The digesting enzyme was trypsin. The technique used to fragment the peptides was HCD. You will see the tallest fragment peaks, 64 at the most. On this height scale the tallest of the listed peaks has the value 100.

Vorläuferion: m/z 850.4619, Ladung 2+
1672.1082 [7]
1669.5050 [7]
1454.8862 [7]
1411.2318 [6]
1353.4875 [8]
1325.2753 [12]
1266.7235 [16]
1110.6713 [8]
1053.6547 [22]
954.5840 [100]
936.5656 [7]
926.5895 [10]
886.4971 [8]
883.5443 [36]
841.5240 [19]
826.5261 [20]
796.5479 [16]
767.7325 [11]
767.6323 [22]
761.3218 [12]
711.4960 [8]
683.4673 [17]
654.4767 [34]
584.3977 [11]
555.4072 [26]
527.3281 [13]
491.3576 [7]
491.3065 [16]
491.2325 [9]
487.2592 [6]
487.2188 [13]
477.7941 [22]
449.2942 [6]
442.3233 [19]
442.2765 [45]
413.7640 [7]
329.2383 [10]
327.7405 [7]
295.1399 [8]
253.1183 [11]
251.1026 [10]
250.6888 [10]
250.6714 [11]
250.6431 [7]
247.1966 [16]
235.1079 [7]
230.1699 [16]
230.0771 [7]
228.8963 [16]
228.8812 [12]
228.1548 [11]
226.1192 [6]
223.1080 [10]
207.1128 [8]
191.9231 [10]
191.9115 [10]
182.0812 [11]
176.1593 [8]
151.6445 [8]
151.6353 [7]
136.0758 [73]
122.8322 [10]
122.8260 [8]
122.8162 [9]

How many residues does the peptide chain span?
Residues: 15.

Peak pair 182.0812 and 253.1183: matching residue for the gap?
The residue mass of alanine (A) is 71.0371, which matches the gap of 71.0371.

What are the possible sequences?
{"[TMT6plex]-VILVGDGAVGSSYAY": "very high, 99%"}

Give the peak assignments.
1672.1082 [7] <unassigned>
1669.5050 [7] <unassigned>
1454.8862 [7] <unassigned>
1411.2318 [6] <unassigned>
1353.4875 [8] <unassigned>
1325.2753 [12] <unassigned>
1266.7235 [16] <b12-18>
1110.6713 [8] <b10>
1053.6547 [22] <b9>
954.5840 [100] <b8>
936.5656 [7] <b8-18>
926.5895 [10] <a8>
886.4971 [8] <unassigned>
883.5443 [36] <b7>
841.5240 [19] <unassigned>
826.5261 [20] <b6>
796.5479 [16] <unassigned>
767.7325 [11] <unassigned>
767.6323 [22] <unassigned>
761.3218 [12] <unassigned>
711.4960 [8] <b5>
683.4673 [17] <unassigned>
654.4767 [34] <b4>
584.3977 [11] <unassigned>
555.4072 [26] <b3>
527.3281 [13] <unassigned>
491.3576 [7] <unassigned>
491.3065 [16] <unassigned>
491.2325 [9] <unassigned>
487.2592 [6] <unassigned>
487.2188 [13] <unassigned>
477.7941 [22] <unassigned>
449.2942 [6] <unassigned>
442.3233 [19] <b2>
442.2765 [45] <unassigned>
413.7640 [7] <unassigned>
329.2383 [10] <b1>
327.7405 [7] <unassigned>
295.1399 [8] <unassigned>
253.1183 [11] <y2>
251.1026 [10] <internal SY>
250.6888 [10] <unassigned>
250.6714 [11] <unassigned>
250.6431 [7] <unassigned>
247.1966 [16] <unassigned>
235.1079 [7] <y2-18>
230.1699 [16] <tag ion>
230.0771 [7] <internal GDG>
228.8963 [16] <unassigned>
228.8812 [12] <unassigned>
228.1548 [11] <unassigned>
226.1192 [6] <unassigned>
223.1080 [10] <internal SY-28>
207.1128 [8] <unassigned>
191.9231 [10] <unassigned>
191.9115 [10] <unassigned>
182.0812 [11] <y1>
176.1593 [8] <unassigned>
151.6445 [8] <unassigned>
151.6353 [7] <unassigned>
136.0758 [73] <imm(Y)>
122.8322 [10] <unassigned>
122.8260 [8] <unassigned>
122.8162 [9] <unassigned>

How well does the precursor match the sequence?
Since the calculated m/z is 850.4588, the error works out to +3.6 ppm.

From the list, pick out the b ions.
b1, b2, b3, b4, b5, b6, b7, b8, b9 and b10.